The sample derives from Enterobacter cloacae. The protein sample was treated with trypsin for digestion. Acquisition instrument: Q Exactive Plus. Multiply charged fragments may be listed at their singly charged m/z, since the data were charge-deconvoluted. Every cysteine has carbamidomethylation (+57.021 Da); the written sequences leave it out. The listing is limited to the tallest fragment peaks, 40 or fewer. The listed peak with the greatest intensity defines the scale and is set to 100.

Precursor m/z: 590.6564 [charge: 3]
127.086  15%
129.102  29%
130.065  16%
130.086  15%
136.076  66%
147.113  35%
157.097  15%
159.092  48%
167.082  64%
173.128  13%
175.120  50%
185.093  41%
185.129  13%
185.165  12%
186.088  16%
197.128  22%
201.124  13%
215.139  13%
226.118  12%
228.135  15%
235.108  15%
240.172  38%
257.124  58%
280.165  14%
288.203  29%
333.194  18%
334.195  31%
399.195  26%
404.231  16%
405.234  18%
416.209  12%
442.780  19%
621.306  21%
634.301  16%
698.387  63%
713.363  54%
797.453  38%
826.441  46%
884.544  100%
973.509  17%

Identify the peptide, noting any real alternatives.
ANRLEELFVSLVHDK
Probability correct: 99%

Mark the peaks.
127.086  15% [none]
129.102  29% [y1-H2O]
130.065  16% [none]
130.086  15% [y1-NH3]
136.076  66% [none]
147.113  35% [y1]
157.097  15% [none]
159.092  48% [none]
167.082  64% [none]
173.128  13% [none]
175.120  50% [none]
185.093  41% [none]
185.129  13% [none]
185.165  12% [none]
186.088  16% [b2]
197.128  22% [none]
201.124  13% [none]
215.139  13% [none]
226.118  12% [none]
228.135  15% [b4^2]
235.108  15% [none]
240.172  38% [none]
257.124  58% [none]
280.165  14% [none]
288.203  29% [none]
333.194  18% [none]
334.195  31% [none]
399.195  26% [y3]
404.231  16% [none]
405.234  18% [none]
416.209  12% [none]
442.780  19% [none]
621.306  21% [none]
634.301  16% [none]
698.387  63% [y6]
713.363  54% [b6]
797.453  38% [y7]
826.441  46% [b7]
884.544  100% [none]
973.509  17% [b8]

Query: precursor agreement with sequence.
The m/z calculates to 590.6563, so the error is +0.1 ppm.

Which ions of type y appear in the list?
y1, y3, y6 and y7.

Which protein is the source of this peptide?
Multidrug ABC transporter ATP-binding protein (TUM16652_20950, A0ABD0BVW6), residues 289 to 303 (other genes whose proteins hold it: 2).

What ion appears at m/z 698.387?
The peak at m/z 698.387 is assigned to y6, which represents the last 6 residues (SLVHDK), charge 1+.